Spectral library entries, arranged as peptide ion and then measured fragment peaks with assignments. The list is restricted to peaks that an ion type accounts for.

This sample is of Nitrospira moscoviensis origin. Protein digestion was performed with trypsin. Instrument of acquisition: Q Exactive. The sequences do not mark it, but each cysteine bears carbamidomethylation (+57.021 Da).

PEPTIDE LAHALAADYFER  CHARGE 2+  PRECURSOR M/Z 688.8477
110.071|100 "imm. H"
112.086|10 "imm. R-NH3"
120.080|37 "imm. F"
136.075|44 "imm. Y"
157.132|96 "a2"
158.091|11 "y1-NH3"
175.118|48 "y1"
181.108|17 "AH-CO internal"
185.127|44 "b2"
209.102|69 "AH internal"
304.175|23 "b3-H2O"
322.185|51 "b3"
393.221|25 "b4"
614.287|36 "y4"
871.378|29 "y7"
984.467|52 "y8"
1055.498|54 "y9"
Conf.: confident